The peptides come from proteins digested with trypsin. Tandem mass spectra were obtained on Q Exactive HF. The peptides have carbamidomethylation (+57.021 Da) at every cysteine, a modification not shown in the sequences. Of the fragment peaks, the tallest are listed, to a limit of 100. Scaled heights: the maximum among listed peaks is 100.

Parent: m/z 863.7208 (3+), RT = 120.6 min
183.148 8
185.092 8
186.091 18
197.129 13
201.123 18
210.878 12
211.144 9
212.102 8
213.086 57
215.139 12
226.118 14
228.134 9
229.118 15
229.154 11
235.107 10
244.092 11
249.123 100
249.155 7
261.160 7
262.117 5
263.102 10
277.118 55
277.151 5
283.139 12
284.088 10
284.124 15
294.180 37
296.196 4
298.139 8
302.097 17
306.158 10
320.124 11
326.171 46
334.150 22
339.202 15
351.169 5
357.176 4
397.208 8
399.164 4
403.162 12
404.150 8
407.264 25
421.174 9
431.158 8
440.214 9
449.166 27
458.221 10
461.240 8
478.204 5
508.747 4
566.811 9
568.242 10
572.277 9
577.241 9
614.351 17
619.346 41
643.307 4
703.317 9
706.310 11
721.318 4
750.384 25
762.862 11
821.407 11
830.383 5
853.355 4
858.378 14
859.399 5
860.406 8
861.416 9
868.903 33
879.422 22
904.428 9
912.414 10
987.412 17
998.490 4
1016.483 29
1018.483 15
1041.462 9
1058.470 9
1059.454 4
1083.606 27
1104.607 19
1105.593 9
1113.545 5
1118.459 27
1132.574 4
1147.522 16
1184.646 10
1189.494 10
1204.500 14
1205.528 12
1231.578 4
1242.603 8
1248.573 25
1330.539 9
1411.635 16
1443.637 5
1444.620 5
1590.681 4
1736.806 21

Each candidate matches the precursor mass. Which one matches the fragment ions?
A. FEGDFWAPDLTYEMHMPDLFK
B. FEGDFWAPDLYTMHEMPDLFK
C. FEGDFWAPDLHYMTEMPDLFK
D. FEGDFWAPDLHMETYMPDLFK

Final answer: B, FEGDFWAPDLYTMHEMPDLFK. Matched b and y ions by option: 15 for A, 18 for B, 15 for C and 14 for D.

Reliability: 0.99
Annotation:
- 249.123: a2
- 277.118: b2
- 326.171: PDL internal
- 619.346: y5
- 294.180: y2
- 868.903: y14 2+
- 1016.483: y8
- 449.166: b4
- 750.384: y6
- 1248.573: y10
- 407.264: y3
- 879.422: y7
- 1736.806: y14
- 302.097: EGD internal
- 1411.635: y11
- 1147.522: y9
- 284.124: APD internal
- 762.862: y12 2+
- 320.124: GDF internal
- 284.088: EGD-H2O internal
- 904.428: y15 2+
- 861.416: y7-H2O
- 440.214: y7 2+
- 421.174: a4
- 431.158: b4-H2O
- 397.208: APDL internal
- 277.151: y2-NH3
- 508.747: y8 2+
- 721.318: PDLYTM internal
- 853.355: b7